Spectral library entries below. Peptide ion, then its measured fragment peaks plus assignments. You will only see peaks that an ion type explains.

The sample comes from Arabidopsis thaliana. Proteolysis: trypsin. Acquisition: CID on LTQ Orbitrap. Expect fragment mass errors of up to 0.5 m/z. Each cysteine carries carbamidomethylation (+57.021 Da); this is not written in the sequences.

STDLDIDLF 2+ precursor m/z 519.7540
166.14(6) <y1>;
304.18(2) <b3>;
376.16(2) <y3-18>;
394.13(38) <y3>;
399.21(3) <b4-18>;
507.08(14) <y4>;
507.96(2) <y4 13C>;
510.76(4) <precursor-18^2>;
532.29(19) <b5>;
622.26(8) <y5>;
627.33(3) <b6-18>;
645.29(100) <b6>;
760.33(5) <b7>;
855.35(5) <b8-18>;
873.28(47) <b8>
Reliability: near certain

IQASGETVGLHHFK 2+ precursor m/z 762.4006
285.16(6) <a3>;
294.15(5) <y2>;
313.20(4) <b3>;
413.23(3) <y3-18>;
431.31(12) <y3>;
568.32(17) <y4 or b6-18>;
633.13(11) <y12-18^2>;
641.93(34) <y12^2>;
689.45(23) <b13^2>;
753.62(100) <precursor-18^2>;
837.45(11) <y7>;
838.46(3) <y7 13C>;
920.63(3) <y8-18>;
938.46(19) <y8 or b10-18>;
956.42(4) <b10>;
1067.46(4) <y9>;
1093.60(17) <b11>;
1094.64(6) <b11 13C>;
1124.58(12) <y10>;
1125.72(4) <y10 13C>;
1211.60(15) <y11>;
1230.68(18) <b12>;
1231.68(7) <b12 13C>;
1264.58(5) <y12-18>;
1282.66(31) <y12>;
1283.76(13) <y12 13C>
Reliability: near certain